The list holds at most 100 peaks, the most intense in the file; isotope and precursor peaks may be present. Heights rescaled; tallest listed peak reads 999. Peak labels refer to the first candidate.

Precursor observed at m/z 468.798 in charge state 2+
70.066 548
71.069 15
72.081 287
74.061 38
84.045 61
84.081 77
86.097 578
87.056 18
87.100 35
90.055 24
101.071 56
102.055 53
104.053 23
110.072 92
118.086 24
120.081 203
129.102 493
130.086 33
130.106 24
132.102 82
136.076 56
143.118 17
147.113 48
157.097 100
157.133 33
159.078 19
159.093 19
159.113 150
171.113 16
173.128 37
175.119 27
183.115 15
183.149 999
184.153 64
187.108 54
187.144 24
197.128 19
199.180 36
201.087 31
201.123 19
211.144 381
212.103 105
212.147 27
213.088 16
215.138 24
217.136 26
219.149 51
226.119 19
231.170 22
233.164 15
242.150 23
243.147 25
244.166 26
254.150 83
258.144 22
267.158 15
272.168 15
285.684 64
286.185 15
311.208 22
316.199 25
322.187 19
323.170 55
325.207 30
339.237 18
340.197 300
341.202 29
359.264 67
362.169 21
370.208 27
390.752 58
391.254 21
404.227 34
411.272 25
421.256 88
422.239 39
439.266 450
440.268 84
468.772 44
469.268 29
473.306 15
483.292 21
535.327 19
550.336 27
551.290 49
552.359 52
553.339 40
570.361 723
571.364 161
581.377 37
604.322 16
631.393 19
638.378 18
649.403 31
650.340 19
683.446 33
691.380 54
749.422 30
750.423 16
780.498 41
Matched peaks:
Imm-P 70.066
Imm-P 13C 71.069
Imm-V 72.081
Imm-K-NH3 84.081
Imm-L/I 86.097
Imm-N 87.056
Imm-L/I 13C 87.100
a2 129.102
a2 13C 130.106
y1 132.102
b2 157.097
int PI-CO 183.149
int PI-CO 13C 184.153
int VP 197.128
int PI 211.144
int PN 212.103
int PI 13C 212.147
y2 231.170
int NK 243.147
b3 254.150
y5++ 285.684
y5++ 13C 286.185
int PNK 340.197
int PNK 13C 341.202
y3 359.264
y7++ 390.752
y7++ 13C 391.254
int PIPN 422.239
int PNKV 439.266
int PNKV 13C 440.268
y4 473.306
int PIPNK 550.336
y5-NH3 553.339
y5 570.361
y5 13C 571.364
int PIPNKV 649.403
y6 683.446
y7 780.498
Assignment: GVPIPNKVI, almost certain, 99%
Modifications: none; Molecular formula: C44H77N11O11; Theoretical neutral mass: 935.5804 Da; Intensity explained: 73%; Bond coverage: 7 of 8; Protein: Alpha-2-macroglobulin (A2M, P01023); Location: 376-384; Termini: one end was not made by the enzyme

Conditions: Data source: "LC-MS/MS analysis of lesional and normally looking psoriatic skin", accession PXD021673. The biological material was derived from Homo sapiens. Sample conditions: material: healthy skin; clinical group: healthy volunteer. The digest was prepared with trypsin. Precursors were fragmented using HCD; instrument: Q Exactive.